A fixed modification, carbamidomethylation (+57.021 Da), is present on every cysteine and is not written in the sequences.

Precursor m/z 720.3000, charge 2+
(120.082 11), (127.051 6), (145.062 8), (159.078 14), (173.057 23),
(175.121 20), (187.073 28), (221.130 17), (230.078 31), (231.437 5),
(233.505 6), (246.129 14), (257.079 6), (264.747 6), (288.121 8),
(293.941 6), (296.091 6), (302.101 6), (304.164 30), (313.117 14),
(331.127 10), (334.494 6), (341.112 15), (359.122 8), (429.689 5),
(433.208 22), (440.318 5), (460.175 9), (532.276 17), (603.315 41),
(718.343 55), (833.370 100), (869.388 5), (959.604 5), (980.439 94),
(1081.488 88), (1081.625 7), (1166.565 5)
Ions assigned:
175.12 → y1+
304.16 → y2+
433.21 → y3+
532.28 → y4+
603.32 → y5+
718.34 → y6+
833.37 → y7+
980.44 → y8+
1081.49 → y9+
173.06 → b2+
230.08 → b3+
359.12 → b4+
460.18 → b5+
341.11 → b4-H2O+
145.06 → a2+
331.13 → a4+
159.08 → GE-CO internal
187.07 → GE internal
288.12 → GET internal
302.10 → DGE internal
120.08 → immonium F
Putative peptide: GDGETFDDAVEER [near certain]
Molecular formula: C58H86N16O27; Monoisotopic mass: 1438.5848 Da; Intensity explained: 84%; Bond coverage: 11 of 12; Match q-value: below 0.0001; Protein match: Probable histone-binding protein Caf1 (LOC113509042, A0A7E5X604); Measured neutral mass: 1438.585 Da; Order taken from the database: G1-D2

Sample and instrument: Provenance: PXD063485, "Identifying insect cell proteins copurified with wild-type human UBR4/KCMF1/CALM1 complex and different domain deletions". The biological material was derived from Trichoplusia ni. Sample details: strain: High Five cells; material: purified recombinant human UBR4/KCMF1/CALM1 complex with copurified insect proteins; extract: HisTrap affinity and size-exclusion purification. The proteins underwent trypsin digestion. MS/MS on Orbitrap Exploris 480, fragmentation by HCD.